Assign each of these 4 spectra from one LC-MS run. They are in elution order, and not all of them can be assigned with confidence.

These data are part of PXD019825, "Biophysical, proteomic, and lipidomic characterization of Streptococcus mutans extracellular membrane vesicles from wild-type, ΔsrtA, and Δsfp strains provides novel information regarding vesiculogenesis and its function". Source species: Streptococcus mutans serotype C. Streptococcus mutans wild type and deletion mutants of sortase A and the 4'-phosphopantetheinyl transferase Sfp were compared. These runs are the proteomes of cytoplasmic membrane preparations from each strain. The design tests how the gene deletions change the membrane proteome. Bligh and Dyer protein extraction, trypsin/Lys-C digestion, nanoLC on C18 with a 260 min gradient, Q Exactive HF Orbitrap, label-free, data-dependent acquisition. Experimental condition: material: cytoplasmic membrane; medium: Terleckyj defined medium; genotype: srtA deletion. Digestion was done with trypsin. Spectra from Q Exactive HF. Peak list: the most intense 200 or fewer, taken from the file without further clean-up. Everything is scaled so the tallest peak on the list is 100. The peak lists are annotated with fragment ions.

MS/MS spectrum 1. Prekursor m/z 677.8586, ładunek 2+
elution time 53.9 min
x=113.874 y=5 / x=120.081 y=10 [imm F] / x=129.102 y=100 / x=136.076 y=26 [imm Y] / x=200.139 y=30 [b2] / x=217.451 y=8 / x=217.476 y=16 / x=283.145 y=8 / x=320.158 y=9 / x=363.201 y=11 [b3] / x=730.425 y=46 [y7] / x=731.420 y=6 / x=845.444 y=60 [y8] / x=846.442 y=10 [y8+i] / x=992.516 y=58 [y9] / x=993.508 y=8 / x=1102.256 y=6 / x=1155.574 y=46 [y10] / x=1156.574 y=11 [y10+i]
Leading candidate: AKYFN(deam)GTNILGR
Probability correct: 90%
Calculated mass: 1353.7041 Da
Matched intensity: 65%
Neutral mass: 1353.703 Da

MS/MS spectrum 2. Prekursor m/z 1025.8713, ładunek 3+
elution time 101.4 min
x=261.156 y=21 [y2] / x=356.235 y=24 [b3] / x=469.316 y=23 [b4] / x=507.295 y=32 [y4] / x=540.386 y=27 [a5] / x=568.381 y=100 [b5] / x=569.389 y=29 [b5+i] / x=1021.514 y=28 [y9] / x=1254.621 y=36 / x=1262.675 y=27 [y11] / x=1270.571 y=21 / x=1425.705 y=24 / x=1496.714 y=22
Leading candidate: KNILVPEAAEDLDGLAYLQGKDVDFVNK with an M+1 precursor
Probability correct: 80%
Next best: KNILVPEAAEDLDGLAYLQ(deam)GKDVDFVNK (prob. 10%)
Neutral mass: 3074.592 Da (M+1 peak)

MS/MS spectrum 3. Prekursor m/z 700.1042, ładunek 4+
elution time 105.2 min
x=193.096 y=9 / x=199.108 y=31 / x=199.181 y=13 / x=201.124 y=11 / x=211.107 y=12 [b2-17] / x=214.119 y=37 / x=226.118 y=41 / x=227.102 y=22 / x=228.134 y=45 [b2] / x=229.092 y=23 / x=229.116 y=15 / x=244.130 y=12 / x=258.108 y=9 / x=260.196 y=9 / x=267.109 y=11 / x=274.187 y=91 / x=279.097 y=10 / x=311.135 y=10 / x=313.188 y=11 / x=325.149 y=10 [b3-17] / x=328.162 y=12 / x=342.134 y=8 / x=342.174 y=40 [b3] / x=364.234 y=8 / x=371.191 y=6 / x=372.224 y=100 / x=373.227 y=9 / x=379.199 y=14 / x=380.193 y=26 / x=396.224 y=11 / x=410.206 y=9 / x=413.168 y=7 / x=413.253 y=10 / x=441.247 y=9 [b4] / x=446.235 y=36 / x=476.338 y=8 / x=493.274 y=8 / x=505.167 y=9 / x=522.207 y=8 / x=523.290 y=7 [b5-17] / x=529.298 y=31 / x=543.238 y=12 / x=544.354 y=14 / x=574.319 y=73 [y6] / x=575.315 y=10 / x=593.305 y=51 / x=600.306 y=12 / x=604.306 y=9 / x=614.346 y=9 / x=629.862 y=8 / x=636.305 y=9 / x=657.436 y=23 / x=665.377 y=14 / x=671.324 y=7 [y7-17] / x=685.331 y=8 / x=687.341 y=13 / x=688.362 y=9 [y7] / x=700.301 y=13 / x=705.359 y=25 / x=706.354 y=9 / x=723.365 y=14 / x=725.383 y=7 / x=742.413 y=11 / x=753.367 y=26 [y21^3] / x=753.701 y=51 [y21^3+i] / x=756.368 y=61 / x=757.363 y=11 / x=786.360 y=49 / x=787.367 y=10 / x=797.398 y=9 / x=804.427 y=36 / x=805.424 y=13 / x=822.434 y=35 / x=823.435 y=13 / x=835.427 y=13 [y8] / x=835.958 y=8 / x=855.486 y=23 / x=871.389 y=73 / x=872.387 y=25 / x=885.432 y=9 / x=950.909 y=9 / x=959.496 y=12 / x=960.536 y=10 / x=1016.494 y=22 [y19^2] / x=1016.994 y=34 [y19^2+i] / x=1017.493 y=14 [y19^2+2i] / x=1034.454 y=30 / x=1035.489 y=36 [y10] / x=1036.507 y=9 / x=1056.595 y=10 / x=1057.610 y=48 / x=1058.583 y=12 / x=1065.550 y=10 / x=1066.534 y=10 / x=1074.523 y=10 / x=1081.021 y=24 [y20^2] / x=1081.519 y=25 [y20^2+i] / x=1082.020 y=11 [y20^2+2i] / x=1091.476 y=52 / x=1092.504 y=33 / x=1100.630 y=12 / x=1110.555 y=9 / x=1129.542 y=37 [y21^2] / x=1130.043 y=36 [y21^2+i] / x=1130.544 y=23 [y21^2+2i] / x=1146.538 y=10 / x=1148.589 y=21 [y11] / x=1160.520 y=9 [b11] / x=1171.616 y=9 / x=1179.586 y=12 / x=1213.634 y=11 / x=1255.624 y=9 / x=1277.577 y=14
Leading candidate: LNNVVPEDAADVYVKLEAFNPGSSVK plus a sodium ion in place of a proton (+21.982 Da), site not determined
Probability correct: 40%
Next best: something else (prob. 60%)
Neutral mass: 2796.388 Da

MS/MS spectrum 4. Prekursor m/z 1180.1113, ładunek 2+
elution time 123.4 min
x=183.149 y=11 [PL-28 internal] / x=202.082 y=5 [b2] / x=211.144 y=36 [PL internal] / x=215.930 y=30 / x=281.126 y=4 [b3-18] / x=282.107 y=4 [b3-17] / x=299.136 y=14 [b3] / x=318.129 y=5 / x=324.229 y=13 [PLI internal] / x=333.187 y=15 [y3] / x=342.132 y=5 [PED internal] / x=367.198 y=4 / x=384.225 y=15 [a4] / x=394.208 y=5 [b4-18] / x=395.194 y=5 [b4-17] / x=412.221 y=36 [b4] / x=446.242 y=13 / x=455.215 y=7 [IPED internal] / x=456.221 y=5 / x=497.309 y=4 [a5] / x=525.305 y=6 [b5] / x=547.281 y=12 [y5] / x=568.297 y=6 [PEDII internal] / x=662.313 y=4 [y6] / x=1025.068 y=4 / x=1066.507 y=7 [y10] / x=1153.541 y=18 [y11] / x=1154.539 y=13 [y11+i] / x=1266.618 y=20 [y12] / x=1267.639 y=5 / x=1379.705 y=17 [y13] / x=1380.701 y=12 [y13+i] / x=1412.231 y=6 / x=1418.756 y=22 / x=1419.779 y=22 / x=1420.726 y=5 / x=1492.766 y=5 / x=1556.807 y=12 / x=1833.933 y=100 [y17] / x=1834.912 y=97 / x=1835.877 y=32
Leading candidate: NSPLIPEDIIISGAIYDVDTGR with an M+1 precursor
Probability correct: 99%
Calculated mass: 2357.2115 Da
Matched intensity: 60%
Neutral mass: 2358.208 Da (M+1 peak)